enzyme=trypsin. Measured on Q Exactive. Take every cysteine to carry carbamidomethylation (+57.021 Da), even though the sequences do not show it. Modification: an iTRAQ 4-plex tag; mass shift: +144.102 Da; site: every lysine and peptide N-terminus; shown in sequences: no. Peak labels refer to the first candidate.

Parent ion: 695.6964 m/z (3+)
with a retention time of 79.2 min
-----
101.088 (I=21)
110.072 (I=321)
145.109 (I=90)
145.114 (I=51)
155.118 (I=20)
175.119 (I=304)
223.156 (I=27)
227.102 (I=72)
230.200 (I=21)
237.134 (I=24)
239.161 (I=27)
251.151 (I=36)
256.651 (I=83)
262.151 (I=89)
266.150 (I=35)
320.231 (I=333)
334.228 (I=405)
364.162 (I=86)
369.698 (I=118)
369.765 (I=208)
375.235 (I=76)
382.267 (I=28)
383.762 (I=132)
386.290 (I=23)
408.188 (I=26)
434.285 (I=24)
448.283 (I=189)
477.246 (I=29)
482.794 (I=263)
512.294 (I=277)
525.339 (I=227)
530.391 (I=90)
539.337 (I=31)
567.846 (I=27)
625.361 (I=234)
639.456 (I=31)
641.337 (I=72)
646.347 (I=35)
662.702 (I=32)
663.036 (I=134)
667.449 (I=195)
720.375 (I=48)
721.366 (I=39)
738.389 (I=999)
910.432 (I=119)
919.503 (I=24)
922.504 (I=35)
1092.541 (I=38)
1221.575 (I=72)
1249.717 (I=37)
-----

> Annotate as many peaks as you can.
738.389 = y6, 334.228 = b3²⁺, 110.072 = imm. H, 175.119 = y1, 512.294 = y4, 482.794 = b6-H3PO4²⁺, 625.361 = b9-H3PO4²⁺, 667.449 = b3, 448.283 = b5²⁺, 663.036 = p-H3PO4³⁺, 383.762 = b4²⁺, 910.432 = y8, 369.698 = y6²⁺, 530.391 = b2, 145.109 = intact tag, 262.151 = y2, 364.162 = internal PEH, 256.651 = y4²⁺, 375.235 = y3, 641.337 = y5, 227.102 = internal PE, 1221.575 = y11-H3PO4, 720.375 = y6-H2O, 721.366 = y6-NH3, 1092.541 = y10-H3PO4, 1249.717 = b9-H3PO4, 251.151 = internal HI, 539.337 = b7-H3PO4²⁺, 639.456 = a3, 477.246 = internal PEHI, 567.846 = b8-H3PO4²⁺, 223.156 = internal HI-CO, 237.134 = internal HV, 230.200 = a1

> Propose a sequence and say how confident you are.
LKHVES[Phospho]IGDPEHISR - 0.99

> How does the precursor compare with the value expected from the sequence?
The error is +0.7 ppm relative to the theoretical m/z of 695.6959.

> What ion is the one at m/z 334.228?
At m/z 334.228 the ion is b3²⁺, which denotes the first 3 residues (LKH), charge 2+.